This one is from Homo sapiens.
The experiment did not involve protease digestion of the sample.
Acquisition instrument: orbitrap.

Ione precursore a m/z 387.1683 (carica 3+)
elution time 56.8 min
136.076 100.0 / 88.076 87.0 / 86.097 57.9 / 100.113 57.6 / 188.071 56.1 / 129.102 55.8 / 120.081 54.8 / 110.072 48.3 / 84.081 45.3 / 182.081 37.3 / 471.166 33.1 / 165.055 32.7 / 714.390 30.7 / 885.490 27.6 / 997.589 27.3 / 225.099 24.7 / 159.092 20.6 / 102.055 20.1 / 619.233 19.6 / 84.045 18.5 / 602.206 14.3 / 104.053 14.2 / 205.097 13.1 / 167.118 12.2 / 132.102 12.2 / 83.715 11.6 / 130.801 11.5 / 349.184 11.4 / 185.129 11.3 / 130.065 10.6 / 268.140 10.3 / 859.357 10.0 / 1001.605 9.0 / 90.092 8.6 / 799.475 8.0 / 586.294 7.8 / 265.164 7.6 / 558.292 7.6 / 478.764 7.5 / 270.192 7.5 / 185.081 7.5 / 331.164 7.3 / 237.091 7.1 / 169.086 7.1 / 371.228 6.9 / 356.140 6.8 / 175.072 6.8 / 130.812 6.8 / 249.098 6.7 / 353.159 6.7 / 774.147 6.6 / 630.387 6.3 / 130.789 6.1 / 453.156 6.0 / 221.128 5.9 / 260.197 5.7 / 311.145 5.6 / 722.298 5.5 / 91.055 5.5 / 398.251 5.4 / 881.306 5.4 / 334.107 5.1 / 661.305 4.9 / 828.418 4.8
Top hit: HSMDMKFTY
Certainty: 99%
Other possibilities: n/a
Modified residues: none | Molecular formula: C51H74N12O15S2 | Cleavages seen: 5 of 8 | Protein: Endothelial PAS domain-containing protein 1 (EPAS1, Q99814) | Protein positions: 248-256 | Species: Homo sapiens
Fragment matches:
m/z 84.081: imm(K-NH3)
m/z 104.053: imm(M)
m/z 110.072: imm(H)
m/z 120.081: imm(F)
m/z 136.076: imm(Y)
m/z 182.081: y1
m/z 225.099: b2
m/z 334.107: int. SMD
m/z 356.140: b3
m/z 453.156: b4-H2O
m/z 471.166: b4
m/z 558.292: y4
m/z 602.206: b5
m/z 859.357: b7-H2O